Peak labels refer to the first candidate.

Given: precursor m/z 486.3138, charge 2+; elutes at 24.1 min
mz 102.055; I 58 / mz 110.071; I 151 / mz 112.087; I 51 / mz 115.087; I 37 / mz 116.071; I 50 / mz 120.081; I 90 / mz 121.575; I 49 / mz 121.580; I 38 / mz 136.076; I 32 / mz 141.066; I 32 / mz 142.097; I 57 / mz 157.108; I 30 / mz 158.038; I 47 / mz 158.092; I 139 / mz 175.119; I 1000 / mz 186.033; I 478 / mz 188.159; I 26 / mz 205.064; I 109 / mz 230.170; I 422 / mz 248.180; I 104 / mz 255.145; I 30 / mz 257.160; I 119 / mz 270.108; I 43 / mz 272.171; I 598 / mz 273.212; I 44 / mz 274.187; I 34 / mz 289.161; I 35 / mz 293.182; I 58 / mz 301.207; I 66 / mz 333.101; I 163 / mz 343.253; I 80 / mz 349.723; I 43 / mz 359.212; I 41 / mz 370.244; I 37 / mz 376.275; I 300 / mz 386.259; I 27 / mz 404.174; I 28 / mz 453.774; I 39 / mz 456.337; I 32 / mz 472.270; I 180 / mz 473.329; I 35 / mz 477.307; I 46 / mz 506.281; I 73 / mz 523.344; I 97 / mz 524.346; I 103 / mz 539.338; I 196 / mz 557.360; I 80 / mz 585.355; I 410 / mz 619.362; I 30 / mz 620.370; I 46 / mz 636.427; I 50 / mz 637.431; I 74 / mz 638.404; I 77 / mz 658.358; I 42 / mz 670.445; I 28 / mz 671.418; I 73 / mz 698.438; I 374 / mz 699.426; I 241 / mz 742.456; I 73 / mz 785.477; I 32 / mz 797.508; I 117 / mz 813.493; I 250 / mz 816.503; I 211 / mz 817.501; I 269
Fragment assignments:
m/z 175.119: y1
m/z 230.170: whole tag
m/z 585.355: b4
m/z 698.438: b5
m/z 472.270: b3
m/z 158.092: y1-NH3
m/z 257.160: y2-NH3
m/z 797.508: b6
m/z 557.360: a4
m/z 671.418: y6
m/z 301.207: b1
m/z 112.087: Imm-R-NH3
m/z 477.307: precursor-H2O(2+)
m/z 273.212: a1
m/z 370.244: y3-NH3
m/z 274.187: y2
m/z 157.108: y1-H2O
m/z 670.445: a5
First choice: [TMT6plex]-AGNILVR
Probability correct: 0.98
Formula: C40[13C]4H79N12[15N]O11
Theoretical neutral mass: 970.6127 Da
Mass error: +0.4 ppm
Intensity explained: 40%
Cleavages seen: 5 of 6
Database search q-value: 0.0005
Organism: Oceanidesulfovibrio marinus

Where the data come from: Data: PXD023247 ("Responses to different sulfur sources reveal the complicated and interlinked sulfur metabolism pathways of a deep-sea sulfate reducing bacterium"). The sample material stems from Oceanidesulfovibrio marinus. Sample details: run type: fraction series; strain: CS1; material: cells. Enzyme: trypsin. MS2 spectra: HCD, acquired on Q Exactive Plus.